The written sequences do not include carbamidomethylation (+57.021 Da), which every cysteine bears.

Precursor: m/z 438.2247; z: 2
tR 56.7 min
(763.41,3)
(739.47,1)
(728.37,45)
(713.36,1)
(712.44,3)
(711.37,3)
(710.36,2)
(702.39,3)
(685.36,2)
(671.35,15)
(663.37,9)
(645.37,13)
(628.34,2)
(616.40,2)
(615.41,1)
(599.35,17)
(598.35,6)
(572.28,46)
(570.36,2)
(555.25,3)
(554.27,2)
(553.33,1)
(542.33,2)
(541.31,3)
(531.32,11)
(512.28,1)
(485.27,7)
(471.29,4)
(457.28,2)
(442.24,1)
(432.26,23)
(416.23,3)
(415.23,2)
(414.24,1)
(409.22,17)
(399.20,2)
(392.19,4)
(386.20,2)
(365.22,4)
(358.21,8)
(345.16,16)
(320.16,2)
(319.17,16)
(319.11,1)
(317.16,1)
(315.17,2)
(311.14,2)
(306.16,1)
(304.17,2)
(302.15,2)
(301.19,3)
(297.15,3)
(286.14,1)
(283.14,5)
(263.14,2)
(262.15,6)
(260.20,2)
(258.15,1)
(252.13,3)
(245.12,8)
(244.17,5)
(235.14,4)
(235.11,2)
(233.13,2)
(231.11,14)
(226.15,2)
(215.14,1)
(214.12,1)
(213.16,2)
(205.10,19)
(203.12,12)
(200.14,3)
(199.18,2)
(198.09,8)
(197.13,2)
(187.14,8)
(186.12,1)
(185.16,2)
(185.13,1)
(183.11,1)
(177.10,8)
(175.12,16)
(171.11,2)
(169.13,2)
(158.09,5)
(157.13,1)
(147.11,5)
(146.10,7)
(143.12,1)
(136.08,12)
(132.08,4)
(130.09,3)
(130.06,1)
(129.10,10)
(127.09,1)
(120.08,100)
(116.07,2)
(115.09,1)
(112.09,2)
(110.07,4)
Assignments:
- 120.08: imm. F
- 572.28: y4
- 728.37: y6
- 205.10: b2
- 409.22: y3
- 175.12: y1
- 671.35: y5
- 136.08: imm. Y
- 177.10: a2
- 245.12: y2-17
- 262.15: y2
- 158.09: y1-17
- 283.14: internal YF-28
- 392.19: y3-17
- 235.14: internal VY-28
- 555.25: y4-17
- 112.09: imm. R-17
- 304.17: b3
- 311.14: internal YF
- 320.16: internal GVY
- 554.27: y4-18
- 235.11: internal FS
- 710.36: y6-18
- 263.14: internal VY
Assignment: FGVYFSR [almost certain]
PTMs: none
Monoisotopic mass: 874.4337 Da
Error: +1.3 ppm
Explained intensity: 51%
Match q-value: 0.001
Protein: Aconitate hydratase (GQ588_09295, A0A857DHP5)
Species: Dehalobacter restrictus
Stretches of unproven order: none

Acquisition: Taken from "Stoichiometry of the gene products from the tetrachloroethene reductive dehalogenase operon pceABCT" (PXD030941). Sample species: Dehalobacter restrictus. The protease here was trypsin. Fragmentation: HCD; instrument: Orbitrap Exploris 480.